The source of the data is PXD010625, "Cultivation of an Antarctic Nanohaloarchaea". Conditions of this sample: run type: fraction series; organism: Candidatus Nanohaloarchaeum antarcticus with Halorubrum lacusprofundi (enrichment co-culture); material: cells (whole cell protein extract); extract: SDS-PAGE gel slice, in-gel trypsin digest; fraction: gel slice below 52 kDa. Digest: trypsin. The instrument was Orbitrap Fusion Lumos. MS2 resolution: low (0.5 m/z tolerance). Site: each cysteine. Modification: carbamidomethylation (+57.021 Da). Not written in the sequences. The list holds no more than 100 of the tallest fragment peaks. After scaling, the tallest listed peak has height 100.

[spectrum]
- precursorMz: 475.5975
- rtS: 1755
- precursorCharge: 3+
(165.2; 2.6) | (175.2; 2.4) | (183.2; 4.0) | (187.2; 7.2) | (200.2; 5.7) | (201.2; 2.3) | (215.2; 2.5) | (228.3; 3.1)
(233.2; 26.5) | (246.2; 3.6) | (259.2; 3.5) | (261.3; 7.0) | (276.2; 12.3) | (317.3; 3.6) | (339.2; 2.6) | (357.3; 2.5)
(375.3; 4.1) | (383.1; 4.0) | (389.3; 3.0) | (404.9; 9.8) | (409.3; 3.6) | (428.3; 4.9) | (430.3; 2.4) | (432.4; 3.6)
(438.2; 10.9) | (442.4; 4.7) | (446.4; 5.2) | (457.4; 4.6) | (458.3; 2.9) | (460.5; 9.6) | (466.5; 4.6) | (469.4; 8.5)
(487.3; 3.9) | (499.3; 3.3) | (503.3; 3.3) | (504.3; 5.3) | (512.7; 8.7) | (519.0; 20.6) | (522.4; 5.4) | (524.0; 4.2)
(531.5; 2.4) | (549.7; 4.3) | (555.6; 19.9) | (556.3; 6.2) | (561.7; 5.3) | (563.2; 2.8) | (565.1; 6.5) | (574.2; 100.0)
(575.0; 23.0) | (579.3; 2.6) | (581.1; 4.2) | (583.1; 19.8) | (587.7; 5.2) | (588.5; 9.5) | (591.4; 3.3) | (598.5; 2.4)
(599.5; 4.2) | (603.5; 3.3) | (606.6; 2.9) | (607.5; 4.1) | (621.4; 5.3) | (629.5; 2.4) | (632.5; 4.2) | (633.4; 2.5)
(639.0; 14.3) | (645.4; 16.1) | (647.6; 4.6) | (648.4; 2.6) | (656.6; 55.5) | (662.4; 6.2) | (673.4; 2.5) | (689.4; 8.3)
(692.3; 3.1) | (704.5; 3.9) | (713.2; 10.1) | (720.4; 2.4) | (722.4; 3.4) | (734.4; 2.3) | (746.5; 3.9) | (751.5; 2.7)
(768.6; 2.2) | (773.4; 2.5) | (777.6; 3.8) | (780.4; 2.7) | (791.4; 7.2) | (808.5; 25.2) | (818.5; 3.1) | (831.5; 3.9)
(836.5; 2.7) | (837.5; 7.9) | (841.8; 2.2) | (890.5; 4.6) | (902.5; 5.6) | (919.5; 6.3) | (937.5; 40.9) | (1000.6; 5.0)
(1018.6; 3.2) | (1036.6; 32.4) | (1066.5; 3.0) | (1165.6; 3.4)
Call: LFQVEYAKEAVK
Assignment confidence: 99%
Elemental formula: C67H105N15O19
Calculated mass: 1423.7711 Da
Share of listed intensity explained: 39%
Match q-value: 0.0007
Observed mass: 1423.771 Da
Residues whose order the peaks leave open: A7-K8, V11-K12
Annotated peaks: 233.2 = a2, 246.2 = y2, 261.3 = b2, 317.3 = y3, 389.3 = b3, 404.9 = y7^2, 428.3 = y4-H2O, 438.2 = y11^3, 446.4 = y4, 460.5 = y8-H2O^2, 469.4 = y8^2, 519.0 = y9^2, 583.1 = y10^2, 645.4 = y6, 656.6 = y11^2, 780.4 = b6, 808.5 = y7, 937.5 = y8, 1036.6 = y9